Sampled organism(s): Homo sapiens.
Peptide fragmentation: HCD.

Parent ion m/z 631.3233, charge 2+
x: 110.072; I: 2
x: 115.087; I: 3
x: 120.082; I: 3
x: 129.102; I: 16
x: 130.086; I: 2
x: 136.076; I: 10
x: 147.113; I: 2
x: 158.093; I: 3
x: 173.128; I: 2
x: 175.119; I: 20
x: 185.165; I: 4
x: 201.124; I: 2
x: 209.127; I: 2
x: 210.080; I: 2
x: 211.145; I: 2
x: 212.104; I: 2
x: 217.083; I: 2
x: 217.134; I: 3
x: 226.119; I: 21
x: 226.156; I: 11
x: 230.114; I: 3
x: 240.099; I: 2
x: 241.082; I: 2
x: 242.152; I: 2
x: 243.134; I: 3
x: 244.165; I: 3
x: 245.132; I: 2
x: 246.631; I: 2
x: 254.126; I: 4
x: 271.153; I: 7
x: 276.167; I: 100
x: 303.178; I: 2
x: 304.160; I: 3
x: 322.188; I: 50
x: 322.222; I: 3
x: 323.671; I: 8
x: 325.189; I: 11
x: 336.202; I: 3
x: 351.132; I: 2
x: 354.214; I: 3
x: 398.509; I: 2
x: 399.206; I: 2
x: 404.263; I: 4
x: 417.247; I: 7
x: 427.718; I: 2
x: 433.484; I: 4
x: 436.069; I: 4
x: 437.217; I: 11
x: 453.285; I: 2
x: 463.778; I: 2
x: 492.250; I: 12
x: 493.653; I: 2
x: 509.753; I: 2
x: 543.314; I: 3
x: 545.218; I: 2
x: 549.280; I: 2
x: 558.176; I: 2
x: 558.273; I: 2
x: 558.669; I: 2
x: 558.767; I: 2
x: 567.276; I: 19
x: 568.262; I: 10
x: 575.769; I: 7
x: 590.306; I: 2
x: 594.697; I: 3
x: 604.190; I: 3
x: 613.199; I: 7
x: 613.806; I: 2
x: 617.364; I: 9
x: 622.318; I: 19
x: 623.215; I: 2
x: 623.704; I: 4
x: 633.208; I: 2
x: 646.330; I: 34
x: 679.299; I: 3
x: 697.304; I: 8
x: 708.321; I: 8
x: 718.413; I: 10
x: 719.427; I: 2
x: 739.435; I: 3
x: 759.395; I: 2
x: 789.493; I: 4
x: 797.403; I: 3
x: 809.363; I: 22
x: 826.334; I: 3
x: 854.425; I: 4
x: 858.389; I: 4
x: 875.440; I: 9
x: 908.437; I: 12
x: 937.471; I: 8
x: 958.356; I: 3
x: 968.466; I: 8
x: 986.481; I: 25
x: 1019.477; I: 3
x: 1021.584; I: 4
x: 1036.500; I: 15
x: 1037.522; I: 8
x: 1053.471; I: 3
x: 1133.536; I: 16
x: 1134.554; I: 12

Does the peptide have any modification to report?
No, nothing to report.

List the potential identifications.
1. KPQVTSETDTR | 99%

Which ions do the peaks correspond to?
276.167 is y2, 986.481 is b9, 809.363 is y7, 226.119 is internal-PQ, 175.119 is y1, 622.318 is precursor-H2O^2, 567.276 is y10^2, 1133.536 is y10, 1036.500 is y9, 908.437 is y8, 492.250 is y4, 325.189 is internal-PQV, 226.156 is b2, 708.321 is y6, 968.466 is b9-H2O, 854.425 is b8-NH3, 158.093 is y1-NH3, 336.202 is b3-H2O, 1019.477 is y9-NH3, 354.214 is b3, 558.273 is y10-H2O^2, 453.285 is b4, 558.767 is y10-NH3^2, 173.128 is internal-VT-CO, 509.753 is y9-H2O^2, 209.127 is b2-NH3, 427.718 is b8-NH3^2, 217.083 is internal-SE, 201.124 is internal-VT

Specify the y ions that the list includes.
y1, y2, y4, y6, y7, y8, y9 and y10.

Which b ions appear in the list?
b2, b3, b4 and b9.

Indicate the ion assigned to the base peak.
The peak at m/z 276.167 is the ion y2, which here means the last 2 residues (TR), charge 1+.

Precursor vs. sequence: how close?
The expected m/z is 631.3228, making the error +0.8 ppm.